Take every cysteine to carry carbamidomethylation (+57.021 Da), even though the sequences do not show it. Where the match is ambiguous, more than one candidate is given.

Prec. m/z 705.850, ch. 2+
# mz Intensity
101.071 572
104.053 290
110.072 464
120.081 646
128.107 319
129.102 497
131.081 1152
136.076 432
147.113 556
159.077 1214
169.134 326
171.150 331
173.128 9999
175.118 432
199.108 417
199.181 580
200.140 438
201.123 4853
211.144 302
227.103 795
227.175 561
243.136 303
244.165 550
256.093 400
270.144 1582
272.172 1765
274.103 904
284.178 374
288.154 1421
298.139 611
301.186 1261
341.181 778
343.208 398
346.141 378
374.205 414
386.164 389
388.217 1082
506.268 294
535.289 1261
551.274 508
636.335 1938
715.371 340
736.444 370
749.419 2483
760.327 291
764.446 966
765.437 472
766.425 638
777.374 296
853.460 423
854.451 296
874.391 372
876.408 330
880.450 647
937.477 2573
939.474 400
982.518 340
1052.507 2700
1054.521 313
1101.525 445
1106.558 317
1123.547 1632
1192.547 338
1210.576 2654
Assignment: SLSADGMLTFSGPK
Match confidence: confident, 99%
Chemical formula: C61H99N15O21S
Measured neutral mass: 1409.685 Da
Order not shown by the fragments: S1-L2
Assigned peaks: 147.113: y1; 244.165: y2; 301.186: y3; 388.217: y4; 535.289: y5; 636.335: y6; 749.419: y7; 880.450: y8; 937.477: y9; 1052.507: y10; 1123.547: y11; 1210.576: y12; 201.123: b2; 288.154: b3; 876.408: b9; 129.102: y1-18; 1192.547: y12-18; 270.144: b3-18; 341.181: b4-18; 173.128: a2; 131.081: internal SA-28; 159.077: internal SA; 256.093: internal SAD-18; 274.103: internal SAD; 104.053: Imm-M; 120.081: Imm-F

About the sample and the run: The sample analysed here came from Mus musculus. Conditions of this sample: material: retina; genotype: wild type; health: healthy; time: postnatal day 38; setting: dark rearing to postnatal day 28, then cyclic light rearing for 9 days; sex: male. Peptides were generated by digestion with trypsin. How were the spectra acquired? On Q Exactive, using HCD.